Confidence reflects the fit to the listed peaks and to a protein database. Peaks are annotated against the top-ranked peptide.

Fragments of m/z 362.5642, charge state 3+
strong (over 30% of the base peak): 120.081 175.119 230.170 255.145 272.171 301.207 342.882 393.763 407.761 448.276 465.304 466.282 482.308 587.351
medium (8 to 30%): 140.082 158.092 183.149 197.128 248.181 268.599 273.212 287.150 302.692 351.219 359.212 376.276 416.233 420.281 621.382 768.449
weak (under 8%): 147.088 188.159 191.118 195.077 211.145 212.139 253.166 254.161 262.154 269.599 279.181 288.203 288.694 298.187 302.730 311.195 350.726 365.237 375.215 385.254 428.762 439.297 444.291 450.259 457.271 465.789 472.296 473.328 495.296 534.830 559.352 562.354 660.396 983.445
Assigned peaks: 175.12 y1, 272.17 y2, 385.25 y3, 482.31 y4, 301.21 b1, 448.28 b2, 302.69 b3^2+, 351.22 b4^2+, 407.76 b5^2+, 158.09 y1-NH3, 254.16 y2-H2O, 255.15 y2-NH3, 621.38 y5-NH3, 311.20 y5-NH3^2+, 768.45 y6-NH3, 587.35 b3-NH3, 273.21 a1, 420.28 a2, 183.15 int(PL-CO), 211.15 int(PL), 120.08 imm(F), 230.17 whole tag
Candidate: (+229.16)-AFRPLPR (confident, 99%)
Modified residues: a TMT 6/10/11-plex tag on the N-terminus
Formula: C48[13C]4H85N14[15N]O10
Calculated monoisotopic mass: 1084.6708 Da
Explained intensity: 60%
Backbone bonds with an ion: 6 of 6
Protein: Glycodelin (PAEP, P09466)
Species: Homo sapiens
Measured neutral mass: 1084.671 Da
Order not fixed by the main ion series: none

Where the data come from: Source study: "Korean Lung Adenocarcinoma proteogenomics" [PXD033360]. Species: Homo sapiens. Conditions of this sample: material: lung tissue; clinical group: never-smoker lung adenocarcinoma without EGFR or ALK alteration; extract: tryptic peptides, high-pH reversed-phase fraction, global proteome; fraction: 12. Peptides were produced with trypsin as the protease. How were the spectra acquired? On Q Exactive, using HCD.